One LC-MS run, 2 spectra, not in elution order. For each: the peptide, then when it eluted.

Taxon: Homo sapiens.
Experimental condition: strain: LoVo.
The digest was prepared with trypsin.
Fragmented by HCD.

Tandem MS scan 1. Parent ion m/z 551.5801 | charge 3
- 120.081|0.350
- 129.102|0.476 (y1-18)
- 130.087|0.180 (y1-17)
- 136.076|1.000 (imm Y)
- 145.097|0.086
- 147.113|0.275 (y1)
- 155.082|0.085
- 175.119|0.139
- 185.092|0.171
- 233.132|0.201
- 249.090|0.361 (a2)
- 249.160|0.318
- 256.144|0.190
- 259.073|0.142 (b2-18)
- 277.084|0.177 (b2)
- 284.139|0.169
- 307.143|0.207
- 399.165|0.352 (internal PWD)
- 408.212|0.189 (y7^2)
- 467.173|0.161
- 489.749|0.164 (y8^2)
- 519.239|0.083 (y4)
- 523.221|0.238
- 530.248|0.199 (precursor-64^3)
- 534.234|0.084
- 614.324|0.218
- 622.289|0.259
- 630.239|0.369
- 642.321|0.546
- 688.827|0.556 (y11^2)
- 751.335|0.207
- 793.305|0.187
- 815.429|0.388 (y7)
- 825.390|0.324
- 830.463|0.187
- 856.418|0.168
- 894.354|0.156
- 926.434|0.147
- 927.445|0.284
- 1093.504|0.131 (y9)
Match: M(ox)EPWDYPAKQEDK
Confidence in the match: 0.99
Close rivals: none close
tR = 48.3 min

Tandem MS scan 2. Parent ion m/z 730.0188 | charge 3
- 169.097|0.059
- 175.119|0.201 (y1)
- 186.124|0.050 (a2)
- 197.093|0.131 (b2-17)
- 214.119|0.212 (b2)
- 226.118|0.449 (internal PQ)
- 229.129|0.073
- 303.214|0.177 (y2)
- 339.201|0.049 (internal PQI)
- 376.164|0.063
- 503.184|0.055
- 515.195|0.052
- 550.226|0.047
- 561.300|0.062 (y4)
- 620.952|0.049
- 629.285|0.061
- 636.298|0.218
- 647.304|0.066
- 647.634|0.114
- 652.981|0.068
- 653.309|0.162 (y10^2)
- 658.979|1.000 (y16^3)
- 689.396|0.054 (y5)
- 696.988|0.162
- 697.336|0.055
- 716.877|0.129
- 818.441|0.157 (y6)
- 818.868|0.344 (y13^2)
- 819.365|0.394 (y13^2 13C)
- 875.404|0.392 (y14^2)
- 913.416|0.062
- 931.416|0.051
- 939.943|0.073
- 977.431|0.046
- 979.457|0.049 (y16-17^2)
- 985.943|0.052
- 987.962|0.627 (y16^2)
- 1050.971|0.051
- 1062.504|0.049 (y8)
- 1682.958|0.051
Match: VNPQISDEKDEDEKEEKR
Confidence in the match: 0.99
Close rivals: none close
tR = 11.8 min